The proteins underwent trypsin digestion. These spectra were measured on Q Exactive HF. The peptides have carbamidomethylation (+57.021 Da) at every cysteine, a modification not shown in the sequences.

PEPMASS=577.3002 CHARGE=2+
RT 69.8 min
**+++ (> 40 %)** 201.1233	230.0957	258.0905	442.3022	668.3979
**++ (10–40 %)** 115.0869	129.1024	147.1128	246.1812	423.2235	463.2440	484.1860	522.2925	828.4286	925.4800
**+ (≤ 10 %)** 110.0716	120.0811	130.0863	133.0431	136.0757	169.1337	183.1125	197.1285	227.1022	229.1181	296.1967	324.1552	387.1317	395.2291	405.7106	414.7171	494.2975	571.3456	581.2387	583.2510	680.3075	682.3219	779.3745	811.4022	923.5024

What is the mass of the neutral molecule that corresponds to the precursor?
Neutral mass: 1152.586 Da; formula: (m/z − 1.00728) × 2.

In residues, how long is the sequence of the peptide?
The peptide has 10 residues.

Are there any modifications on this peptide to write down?
No modification to report.

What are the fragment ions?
{"y6": 668.3979, "internal PC": 258.0905, "a2": 201.1233, "y4": 442.3022, "internal PC-CO": 230.0957, "y8++": 463.2440, "y8": 925.4800, "y7": 828.4286, "y1-H2O": 129.1024, "internal PEPV": 423.2235, "internal PCPE": 484.1860, "y1": 147.1128, "internal PEPVV": 522.2925, "y2": 246.1812, "internal PCPEPV": 680.3075, "internal PVV": 296.1967, "internal PE": 227.1022, "y1-NH3": 130.0863, "y7++": 414.7171, "internal PV": 197.1285, "b2": 229.1181, "y7-NH3": 811.4022, "internal PEP": 324.1552, "b5": 583.2510, "y5": 571.3456, "internal PV-CO": 169.1337, "Imm-C(cam)": 133.0431, "internal PCPEP": 581.2387, "y7-H2O++": 405.7106, "internal CPE": 387.1317}

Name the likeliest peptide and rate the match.
DLPCPEPVVK
Confidence: 0.99